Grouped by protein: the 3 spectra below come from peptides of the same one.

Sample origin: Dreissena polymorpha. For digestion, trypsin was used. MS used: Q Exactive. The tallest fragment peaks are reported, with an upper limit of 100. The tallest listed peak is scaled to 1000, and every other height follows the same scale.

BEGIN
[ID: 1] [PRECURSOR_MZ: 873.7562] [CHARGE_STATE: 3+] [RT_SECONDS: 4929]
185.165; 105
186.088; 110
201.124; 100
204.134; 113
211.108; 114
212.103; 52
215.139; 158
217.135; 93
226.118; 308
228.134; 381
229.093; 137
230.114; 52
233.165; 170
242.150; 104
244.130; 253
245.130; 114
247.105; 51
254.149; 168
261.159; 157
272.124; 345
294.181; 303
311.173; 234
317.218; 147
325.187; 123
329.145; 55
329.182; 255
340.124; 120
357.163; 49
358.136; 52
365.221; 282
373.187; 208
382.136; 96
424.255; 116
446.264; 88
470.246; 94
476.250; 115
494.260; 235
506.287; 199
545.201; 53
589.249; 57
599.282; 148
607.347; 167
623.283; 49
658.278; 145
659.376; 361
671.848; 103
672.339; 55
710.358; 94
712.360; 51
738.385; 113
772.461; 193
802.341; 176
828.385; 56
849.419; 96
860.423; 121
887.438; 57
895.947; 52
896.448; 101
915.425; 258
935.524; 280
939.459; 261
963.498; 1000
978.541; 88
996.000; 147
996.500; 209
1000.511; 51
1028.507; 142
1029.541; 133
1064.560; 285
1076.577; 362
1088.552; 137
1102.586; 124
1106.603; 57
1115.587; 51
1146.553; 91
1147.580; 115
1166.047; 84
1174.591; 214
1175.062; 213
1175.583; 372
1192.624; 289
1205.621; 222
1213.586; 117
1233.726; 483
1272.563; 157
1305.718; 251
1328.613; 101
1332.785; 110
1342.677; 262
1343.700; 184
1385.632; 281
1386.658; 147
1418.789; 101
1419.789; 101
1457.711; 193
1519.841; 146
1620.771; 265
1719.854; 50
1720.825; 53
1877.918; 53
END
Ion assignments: 963.498 y8; 1076.577 y9; 272.124 b3; 294.181 y2; 365.221 y3; 1620.771 y13; 1342.677 y11; 939.459 y16++; 244.130 a3; 494.260 y4; 1205.621 y10; 996.500 y17++ iso1; 1457.711 y12; 607.347 y5; 599.282 int PQMLE; 996.000 y17++; 1088.552 y19++; 860.423 y14++; 476.250 y4-H2O; 738.385 y6; 671.848 y11++; 896.448 y15++ iso1; 849.419 y7-NH3; 382.136 int DHE; 470.246 int LPQM; 1166.047 y21-NH3++; 887.438 y15-NH3++; 329.145 b4; 1877.918 y16; 545.201 int YDHE; 358.136 int GDGQ; 895.947 y15++; 1719.854 y14
Top hit: DGVGDGQLSAVYDHELPQMLEAFK, probability 90%
Probable second peptide in the scan: VQTLLQEYLGGVELGK, 2+, precursor 873.98. Ions: 204.134 y2; 228.134 b2; 317.218 y3; 329.182 b3; 446.264 y4; 659.376 y7; 772.461 y8; 935.524 y9; 1064.560 y10; 1192.624 y11; 1418.789 y13; 1519.841 y14

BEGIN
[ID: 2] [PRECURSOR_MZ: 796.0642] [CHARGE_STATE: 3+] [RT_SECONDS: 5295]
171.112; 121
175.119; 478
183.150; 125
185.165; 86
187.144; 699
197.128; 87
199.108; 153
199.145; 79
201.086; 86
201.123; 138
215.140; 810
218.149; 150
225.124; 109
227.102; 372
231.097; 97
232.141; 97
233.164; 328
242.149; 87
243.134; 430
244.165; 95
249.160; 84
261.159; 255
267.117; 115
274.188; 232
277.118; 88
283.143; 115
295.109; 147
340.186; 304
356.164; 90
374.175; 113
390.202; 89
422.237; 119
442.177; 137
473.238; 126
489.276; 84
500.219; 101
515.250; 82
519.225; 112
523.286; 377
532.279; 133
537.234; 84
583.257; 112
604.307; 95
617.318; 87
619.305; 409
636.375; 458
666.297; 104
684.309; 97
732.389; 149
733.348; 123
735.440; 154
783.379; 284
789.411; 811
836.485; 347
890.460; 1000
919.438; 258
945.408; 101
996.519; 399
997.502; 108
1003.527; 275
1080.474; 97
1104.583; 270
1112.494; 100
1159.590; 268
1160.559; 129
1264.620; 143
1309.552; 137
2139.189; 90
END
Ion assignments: 890.460 y8; 789.411 y7; 215.140 a2; 175.119 y1; 243.134 b2; 619.305 y5; 227.102 int PE; 340.186 int PEL; 783.379 b6; 1104.583 y10; 274.188 y2; 199.108 int PE-CO; 732.389 y6; 295.109 int MY; 1264.620 y11; 201.123 int LS; 442.177 int MYF; 532.279 y4; 473.238 int FVPE; 171.112 int GL; 267.117 int MY-CO; 374.175 b3; 519.225 b4-H2O; 225.124 b2-H2O; 666.297 b5-H2O; 500.219 int PELC[Carbamidomethyl]; 684.309 b5; 356.164 b3-H2O; 197.128 int VP; 537.234 b4; 515.250 y4-NH3
Top hit: EIMYFVPELC[Carbamidomethyl]TLTGLSEEVR, probability 99%
Probable second peptide in the scan: IFETLC[Carbamidomethyl]GYAGLYC[Carbamidomethyl]TVLTGFAK, 3+, precursor 795.39. Ions: 218.149 y2; 261.159 b2; 390.202 b3; 422.237 y4; 523.286 y5; 636.375 y6; 735.440 y7; 836.485 y8; 996.519 y9; 1159.590 y10

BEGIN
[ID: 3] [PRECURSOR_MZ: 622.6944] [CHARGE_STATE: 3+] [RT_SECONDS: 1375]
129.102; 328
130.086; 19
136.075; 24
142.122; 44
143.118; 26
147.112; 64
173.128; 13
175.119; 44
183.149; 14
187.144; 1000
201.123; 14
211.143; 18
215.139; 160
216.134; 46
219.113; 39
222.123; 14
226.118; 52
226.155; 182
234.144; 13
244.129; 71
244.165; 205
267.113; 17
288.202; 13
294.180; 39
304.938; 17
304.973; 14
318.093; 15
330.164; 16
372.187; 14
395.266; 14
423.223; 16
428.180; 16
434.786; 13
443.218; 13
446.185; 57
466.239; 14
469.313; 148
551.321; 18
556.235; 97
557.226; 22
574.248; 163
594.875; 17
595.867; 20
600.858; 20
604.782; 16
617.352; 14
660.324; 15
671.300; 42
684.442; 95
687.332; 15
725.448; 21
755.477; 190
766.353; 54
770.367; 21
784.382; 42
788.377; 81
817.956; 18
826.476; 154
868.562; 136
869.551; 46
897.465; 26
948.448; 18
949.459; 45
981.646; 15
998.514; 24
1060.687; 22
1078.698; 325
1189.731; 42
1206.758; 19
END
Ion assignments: 187.144 a2; 129.102 y1-H2O; 1078.698 y10; 244.165 y2; 755.477 y7; 226.155 y2-H2O; 215.139 b2; 826.476 y15++; 469.313 y4; 868.562 y8; 684.442 y6; 788.377 b7; 244.129 int DK; 147.112 y1; 446.185 int SDDK; 226.118 int QP; 216.134 int SK; 1189.731 y11-NH3; 998.514 b9; 1060.687 y10-H2O; 725.448 y13++; 770.367 b7-H2O; 1206.758 y11; 130.086 y1-NH3; 817.956 y15-NH3++; 211.143 int PL; 551.321 y15+++; 594.875 y11-H2O++; 660.324 b6; 318.093 int SDD; 981.646 y9; 395.266 int PLLA; 372.187 int DKQ; 183.149 int PL-CO; 201.123 int IS; 443.218 b8++; 434.786 y8++; 173.128 int IS-CO
Top hit: TISDDKQPLLASKPKPK, probability 99%

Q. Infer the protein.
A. Piwi (DPMN_150059, A0A9D4J1P3).

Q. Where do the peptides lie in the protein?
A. TISDDKQPLLASKPKPK (420-436), EIMYFVPELCTLTGLSEEVR (444-463), DGVGDGQLSAVYDHELPQMLEAFK (769-792).

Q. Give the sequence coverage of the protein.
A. The covered part amounts to 61 of 929 residues (7%).